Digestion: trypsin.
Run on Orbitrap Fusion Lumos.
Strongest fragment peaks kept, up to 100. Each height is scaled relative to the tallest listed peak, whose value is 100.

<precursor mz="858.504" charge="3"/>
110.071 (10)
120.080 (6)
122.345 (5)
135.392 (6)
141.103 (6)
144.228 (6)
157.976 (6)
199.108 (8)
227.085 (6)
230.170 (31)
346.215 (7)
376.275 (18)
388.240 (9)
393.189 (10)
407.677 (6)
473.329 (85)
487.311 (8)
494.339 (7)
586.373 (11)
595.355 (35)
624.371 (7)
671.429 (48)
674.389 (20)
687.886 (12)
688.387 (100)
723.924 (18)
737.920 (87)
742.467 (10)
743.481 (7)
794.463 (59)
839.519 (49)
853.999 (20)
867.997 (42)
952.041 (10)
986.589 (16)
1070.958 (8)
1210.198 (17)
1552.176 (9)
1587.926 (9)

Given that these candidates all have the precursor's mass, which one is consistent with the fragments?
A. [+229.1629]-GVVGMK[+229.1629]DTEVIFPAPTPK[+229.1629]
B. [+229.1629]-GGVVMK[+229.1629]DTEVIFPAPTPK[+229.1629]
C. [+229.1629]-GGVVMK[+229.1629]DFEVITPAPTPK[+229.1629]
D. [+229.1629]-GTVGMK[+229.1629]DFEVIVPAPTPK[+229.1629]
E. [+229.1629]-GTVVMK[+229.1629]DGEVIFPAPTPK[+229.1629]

Option E.

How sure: 99%
Fragment annotation:
120.080 F immonium
199.108 int PT
230.170 tag ion
376.275 y(1)
388.240 b(2)
473.329 y(2)
487.311 b(3)
586.373 b(4)
595.355 b(7)^2
671.429 y(4)
688.387 b(9)^2
737.920 b(10)^2
742.467 y(5)
794.463 b(11)^2
839.519 y(6)
867.997 b(12)^2
952.041 b(14)^2
986.589 y(7)
1587.926 b(11)